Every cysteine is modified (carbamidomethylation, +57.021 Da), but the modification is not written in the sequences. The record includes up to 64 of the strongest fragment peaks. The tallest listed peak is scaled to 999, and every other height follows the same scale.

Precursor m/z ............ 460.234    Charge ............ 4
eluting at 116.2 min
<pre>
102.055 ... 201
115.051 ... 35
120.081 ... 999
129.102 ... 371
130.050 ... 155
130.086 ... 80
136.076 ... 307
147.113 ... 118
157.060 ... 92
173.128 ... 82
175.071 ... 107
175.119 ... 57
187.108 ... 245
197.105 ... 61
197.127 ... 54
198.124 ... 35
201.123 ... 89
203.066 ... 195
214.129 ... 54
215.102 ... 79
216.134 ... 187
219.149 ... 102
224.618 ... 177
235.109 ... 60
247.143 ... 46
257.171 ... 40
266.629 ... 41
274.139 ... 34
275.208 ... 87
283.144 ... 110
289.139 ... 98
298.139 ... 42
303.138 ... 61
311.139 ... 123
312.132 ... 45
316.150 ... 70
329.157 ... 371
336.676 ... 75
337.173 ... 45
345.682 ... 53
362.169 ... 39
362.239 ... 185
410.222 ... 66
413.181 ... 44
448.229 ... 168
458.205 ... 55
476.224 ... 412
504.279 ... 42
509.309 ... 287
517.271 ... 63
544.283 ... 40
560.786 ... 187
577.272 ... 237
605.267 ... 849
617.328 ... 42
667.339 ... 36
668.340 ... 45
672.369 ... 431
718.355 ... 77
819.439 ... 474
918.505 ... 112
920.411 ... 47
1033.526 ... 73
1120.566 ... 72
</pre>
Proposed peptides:
1. GRDFELSDVFYFSKK - confident, 99%
Modifications: none; Intensity explained: 88%; Protein match: Glycerol-3-phosphate acyltransferase 3 (Gpat3, Q8C0N2); Protein positions: 88-102; Organism: Mus musculus; Measured neutral mass: 1836.907 Da; Residues whose order the peaks leave open: G1-R2
Ion assignments: E immonium 102.06 | F immonium 120.08 | y1-H2O 129.10 | y1-NH3 130.09 | Y immonium 136.08 | y1 147.11 | int(LS-CO) 173.13 | int(SD-CO) 175.07 | int(DV-CO) 187.11 | b2-NH3 197.11 | int(SK-H2O) 198.12 | int(LS) 201.12 | int(SD) 203.07 | b2 214.13 | int(DV) 215.10 | int(SK) 216.13 | int(VF-CO) 219.15 | int(FS) 235.11 | int(VF) 247.14 | y2 275.21 | int(FY-CO) 283.14 | int(LSD-H2O) 298.14 | b5 2+ 303.14 | int(FY) 311.14 | b3-NH3 312.13 | int(LSD) 316.15 | b3 329.16 | int(DVF) 362.17 | y3 362.24 | y6 2+ 410.22 | a4 448.23 | int(FYF) 458.21 | b4 476.22 | y4 509.31 | y8 2+ 517.27 | y9 2+ 560.79 | a5 577.27 | b5 605.27 | y10 2+ 617.33 | y5 672.37 | b6 718.36 | y6 819.44 | y7 918.51 | b8 920.41 | y8 1033.53 | y9 1120.57

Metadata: Source organism: Mus musculus. Recorded for this sample: genotype: wild type; material: intestine; extract: integral membrane fraction (carbonate-extracted); time: adult. Enzymatic digestion was performed using trypsin.